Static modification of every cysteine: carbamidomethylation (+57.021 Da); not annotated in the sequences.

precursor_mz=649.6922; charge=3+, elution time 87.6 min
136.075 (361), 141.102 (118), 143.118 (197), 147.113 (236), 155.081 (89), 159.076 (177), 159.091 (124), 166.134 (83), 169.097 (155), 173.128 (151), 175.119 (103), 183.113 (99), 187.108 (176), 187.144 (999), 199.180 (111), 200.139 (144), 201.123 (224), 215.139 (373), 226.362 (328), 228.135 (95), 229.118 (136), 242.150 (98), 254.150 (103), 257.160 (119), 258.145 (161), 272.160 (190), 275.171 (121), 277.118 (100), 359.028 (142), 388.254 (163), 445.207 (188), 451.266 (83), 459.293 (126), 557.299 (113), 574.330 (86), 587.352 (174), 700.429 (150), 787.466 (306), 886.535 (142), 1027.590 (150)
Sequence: TILGTMPAFEVSLQALQK 0.98
Chemical formula: C88H147N21O26S
Backbone bonds with an ion: 9 of 17
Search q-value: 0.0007
Protein: Apolipoprotein B-100 (APOB, P04114)
Protein's organism: Homo sapiens
Residues the ladder does not order: T1-I2, L3-E10
Annotated peaks: 147.113 y1 +K, 275.171 y2 +Q, 388.254 y3 +L, 459.293 y4 +A, 587.352 y5 +Q, 700.429 y6 +L, 787.466 y7 +S, 886.535 y8 +V, 215.139 b2 +TI, 257.160 y2-H2O, 258.145 y2-NH3, 187.144 a2, 141.102 internal PA-CO, 159.076 internal GT, 169.097 internal PA, 173.128 internal SL-CO, 183.113 internal SL-H2O, 187.108 internal VS, 201.123 internal SL, 229.118 internal EV, 242.150 internal LQ, 254.150 internal LGT-H2O, 272.160 internal LGT, 277.118 internal FE, 445.207 internal PAFE

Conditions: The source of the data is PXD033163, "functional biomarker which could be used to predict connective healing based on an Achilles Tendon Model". Source organism: Homo sapiens. Pulverized tendon solubilized in urea/NaCl/ProteaseMAX with bead disruption, reduced, alkylated, trypsin digested overnight, C18 cleanup; C18 EASY-spray nanoLC on Ultimate 3000 with Q Exactive HF, data-dependent HCD; label-free quantification. Recorded for this sample: material: Achilles tendon biopsy; clinical group: acute Achilles tendon rupture; method: C18 nanoLC, Q Exactive HF, data-dependent HCD. The sample was digested using trypsin. Acquired with HCD fragmentation.